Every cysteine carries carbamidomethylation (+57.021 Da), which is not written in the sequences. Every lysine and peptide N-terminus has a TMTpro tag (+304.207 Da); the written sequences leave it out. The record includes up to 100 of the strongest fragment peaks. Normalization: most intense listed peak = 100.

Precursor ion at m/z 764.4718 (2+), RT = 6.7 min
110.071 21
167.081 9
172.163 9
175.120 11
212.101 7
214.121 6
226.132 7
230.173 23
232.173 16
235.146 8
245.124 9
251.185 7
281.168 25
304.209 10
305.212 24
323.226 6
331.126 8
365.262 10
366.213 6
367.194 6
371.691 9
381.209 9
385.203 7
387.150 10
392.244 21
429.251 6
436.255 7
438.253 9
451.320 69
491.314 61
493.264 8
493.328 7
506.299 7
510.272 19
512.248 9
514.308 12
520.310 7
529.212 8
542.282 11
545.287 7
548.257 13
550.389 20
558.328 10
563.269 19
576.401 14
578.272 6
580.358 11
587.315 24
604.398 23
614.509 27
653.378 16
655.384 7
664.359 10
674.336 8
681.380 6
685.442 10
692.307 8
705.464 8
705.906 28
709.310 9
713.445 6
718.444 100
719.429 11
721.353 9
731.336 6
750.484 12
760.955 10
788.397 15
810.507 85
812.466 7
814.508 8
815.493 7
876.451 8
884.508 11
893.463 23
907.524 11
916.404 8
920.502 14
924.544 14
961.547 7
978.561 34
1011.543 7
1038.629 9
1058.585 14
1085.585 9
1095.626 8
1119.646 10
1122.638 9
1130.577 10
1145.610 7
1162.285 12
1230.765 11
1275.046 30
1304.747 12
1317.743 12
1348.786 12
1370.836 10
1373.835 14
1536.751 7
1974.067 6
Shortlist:
#1 SVLNPYVK, secure
Mods: only the fixed ones; Molecular formula: C59[13C]14H120N12[15N]4O18; Theoretical neutral mass: 1526.9318 Da; Precursor error: -1.8 ppm; Explained intensity: 35%; Backbone bonds with an ion: 7 of 7; Protein: ATP synthase peripheral stalk subunit OSCP, mitochondrial (ATP5PO, P48047); Taxon: Homo sapiens; Specificity: one end was not made by the enzyme
Peak labels: 305.212 is whole tag; 392.244 is b1; 451.320 is y1; 491.314 is b2; 550.389 is y2; 576.401 is a3; 604.398 is b3; 713.445 is y3; 718.444 is b4; 810.507 is y4; 815.493 is b5; 907.524 is y5-NH3; 924.544 is y5; 961.547 is b6-NH3; 978.561 is b6

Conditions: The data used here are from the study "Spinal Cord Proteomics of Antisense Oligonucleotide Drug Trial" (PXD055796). Material from Homo sapiens was analysed. Experimental condition: run type: fraction series; material: spinal cord tissue; extract: high-pH reversed-phase peptide fraction; fraction: 25. Proteins were proteolysed with trypsin. For these measurements the instrument was Orbitrap Astral and fragmentation was done by HCD.